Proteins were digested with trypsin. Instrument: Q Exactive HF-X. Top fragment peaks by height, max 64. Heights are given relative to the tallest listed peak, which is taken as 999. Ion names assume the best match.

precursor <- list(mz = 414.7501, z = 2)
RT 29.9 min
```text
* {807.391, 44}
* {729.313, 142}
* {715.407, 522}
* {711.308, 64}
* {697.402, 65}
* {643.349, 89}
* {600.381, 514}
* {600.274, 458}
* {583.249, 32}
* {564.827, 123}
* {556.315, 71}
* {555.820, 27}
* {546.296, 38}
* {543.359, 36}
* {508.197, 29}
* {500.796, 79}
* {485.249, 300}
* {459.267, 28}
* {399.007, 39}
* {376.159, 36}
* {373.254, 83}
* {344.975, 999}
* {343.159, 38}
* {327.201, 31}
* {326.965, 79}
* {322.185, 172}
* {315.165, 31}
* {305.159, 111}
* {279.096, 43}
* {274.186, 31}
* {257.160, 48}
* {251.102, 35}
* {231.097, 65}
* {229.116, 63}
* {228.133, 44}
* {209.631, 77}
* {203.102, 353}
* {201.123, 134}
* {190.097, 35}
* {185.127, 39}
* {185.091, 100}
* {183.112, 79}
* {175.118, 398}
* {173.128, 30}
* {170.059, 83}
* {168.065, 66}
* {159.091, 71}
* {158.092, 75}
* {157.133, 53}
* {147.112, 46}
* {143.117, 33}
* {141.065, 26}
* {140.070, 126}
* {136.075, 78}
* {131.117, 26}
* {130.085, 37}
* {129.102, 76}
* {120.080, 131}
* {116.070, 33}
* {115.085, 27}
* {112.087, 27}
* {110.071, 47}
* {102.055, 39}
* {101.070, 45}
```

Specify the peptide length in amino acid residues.
8 residues in total.

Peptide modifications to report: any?
No modification to report.

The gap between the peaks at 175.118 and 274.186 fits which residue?
The difference is 99.068, which corresponds to valine (V), residue mass 99.068.

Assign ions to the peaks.
112.087 -> immonium R-NH3 | 158.092 -> y1-NH3 | 175.118 -> y1 | 201.123 -> a2 | 228.133 -> internal GGI | 229.116 -> b2 | 257.160 -> y2-NH3 | 274.186 -> y2 | 315.165 -> a4 | 327.201 -> internal GGIV | 343.159 -> b4 | 373.254 -> y3 | 543.359 -> y5 | 600.381 -> y6 | 697.402 -> y7-H2O | 715.407 -> y7

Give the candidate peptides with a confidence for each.
IDGGIVVR 99%

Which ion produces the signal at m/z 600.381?
The signal at m/z 600.381 is annotated y6: the last 6 residues (GGIVVR), charge 1+.